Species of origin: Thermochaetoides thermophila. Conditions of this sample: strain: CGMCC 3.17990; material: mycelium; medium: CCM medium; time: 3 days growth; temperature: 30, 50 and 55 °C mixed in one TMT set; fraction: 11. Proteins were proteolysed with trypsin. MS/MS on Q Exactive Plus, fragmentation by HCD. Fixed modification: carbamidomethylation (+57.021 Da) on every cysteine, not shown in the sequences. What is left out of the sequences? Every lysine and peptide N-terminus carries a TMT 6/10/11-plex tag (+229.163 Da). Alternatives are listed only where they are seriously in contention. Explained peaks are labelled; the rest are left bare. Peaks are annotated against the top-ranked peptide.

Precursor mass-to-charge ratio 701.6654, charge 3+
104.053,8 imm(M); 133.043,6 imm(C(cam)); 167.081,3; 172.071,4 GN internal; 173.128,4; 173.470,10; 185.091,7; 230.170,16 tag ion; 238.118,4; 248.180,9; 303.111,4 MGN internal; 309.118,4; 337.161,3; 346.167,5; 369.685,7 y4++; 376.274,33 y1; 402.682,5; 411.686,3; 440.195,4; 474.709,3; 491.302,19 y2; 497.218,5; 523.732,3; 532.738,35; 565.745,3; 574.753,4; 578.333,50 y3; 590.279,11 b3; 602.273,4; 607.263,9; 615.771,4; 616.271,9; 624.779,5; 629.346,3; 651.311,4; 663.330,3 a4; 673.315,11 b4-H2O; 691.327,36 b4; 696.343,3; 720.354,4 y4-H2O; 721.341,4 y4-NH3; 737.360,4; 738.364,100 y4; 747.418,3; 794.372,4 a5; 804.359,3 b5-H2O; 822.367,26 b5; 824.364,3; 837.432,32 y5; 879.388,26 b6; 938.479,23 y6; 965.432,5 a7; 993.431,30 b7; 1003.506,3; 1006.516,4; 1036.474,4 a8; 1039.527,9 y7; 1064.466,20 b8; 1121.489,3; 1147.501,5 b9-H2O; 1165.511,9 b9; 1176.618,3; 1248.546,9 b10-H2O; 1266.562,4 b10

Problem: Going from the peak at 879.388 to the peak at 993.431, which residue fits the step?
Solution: They sit 114.043 apart, and that matches asparagine (N) (residue mass 114.043).

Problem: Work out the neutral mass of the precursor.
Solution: 2101.974 Da, from (m/z − 1.00728) × 3.

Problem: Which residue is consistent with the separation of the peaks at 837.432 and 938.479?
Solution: The residue mass of threonine (T) is 101.048, which matches the gap of 101.047.

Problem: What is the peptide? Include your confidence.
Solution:
1. ACETMGNATTVCSDK (prob. 99%)